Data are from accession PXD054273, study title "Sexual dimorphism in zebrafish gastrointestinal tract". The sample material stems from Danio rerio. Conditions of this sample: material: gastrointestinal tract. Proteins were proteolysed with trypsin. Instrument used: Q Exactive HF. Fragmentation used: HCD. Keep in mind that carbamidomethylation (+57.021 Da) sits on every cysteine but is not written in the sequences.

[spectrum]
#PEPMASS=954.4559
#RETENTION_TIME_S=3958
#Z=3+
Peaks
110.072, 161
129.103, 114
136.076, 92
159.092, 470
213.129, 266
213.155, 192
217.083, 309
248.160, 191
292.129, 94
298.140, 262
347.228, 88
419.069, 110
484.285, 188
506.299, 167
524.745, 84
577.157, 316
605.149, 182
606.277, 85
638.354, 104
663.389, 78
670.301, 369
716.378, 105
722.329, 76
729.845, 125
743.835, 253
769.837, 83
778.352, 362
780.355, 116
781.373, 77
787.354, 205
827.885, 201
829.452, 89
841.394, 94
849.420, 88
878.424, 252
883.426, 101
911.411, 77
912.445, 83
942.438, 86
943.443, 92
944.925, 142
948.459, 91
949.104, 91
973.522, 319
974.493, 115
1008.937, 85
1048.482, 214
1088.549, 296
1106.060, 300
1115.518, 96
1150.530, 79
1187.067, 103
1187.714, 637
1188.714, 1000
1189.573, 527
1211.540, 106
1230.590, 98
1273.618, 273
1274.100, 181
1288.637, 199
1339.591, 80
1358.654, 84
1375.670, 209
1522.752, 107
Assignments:
248.160 → y(2) +TK
347.228 → y(3) +V
484.285 → y(4) +H
716.378 → y(6) +TM
829.452 → y(7) +L
973.522 → y(9) +GS
1088.549 → y(10) +D
1189.573 → y(11) +T
1288.637 → y(12) +V
1375.670 → y(13) +S
1522.752 → y(14) +F
1273.618 → y(23)++
217.083 → b(2) +DT
911.411 → b(9)
1048.482 → b(10) +H
524.745 → b(10)++
1211.540 → b(11) +Y
606.277 → b(11)++
1339.591 → b(12) +Q
670.301 → b(12)++
743.835 → b(13)++ +F
787.354 → b(14)++ +S
944.925 → b(17)++ +VTD
129.103 → y(1)-H2O
1358.654 → y(13)-NH3
298.140 → b(3)-H2O
778.352 → b(14)-H2O++
827.885 → b(15)-H2O++
878.424 → b(16)-H2O++
1115.518 → b(21)-NH3++
883.426 → a(9)
948.459 → prec-H2O+++
292.129 → internal YQ
110.072 → immonium H
136.076 → immonium Y
Interpretation: DTVSSGNHIHYQFSVTDGSLTMHVTK (0.99)
Modified residues: none
Elemental formula: C123H189N35O42S
Explained intensity: 54%
Cleavages seen: 16 of 25
Protein: Sucrase-isomaltase, intestinal (si, A0AC58HWA7)
Organism: Danio rerio
Neutral mass: 2860.346 Da
Residues the ladder does not order: D1-T2, S4-I9, G18-S19, T21-M22, T25-K26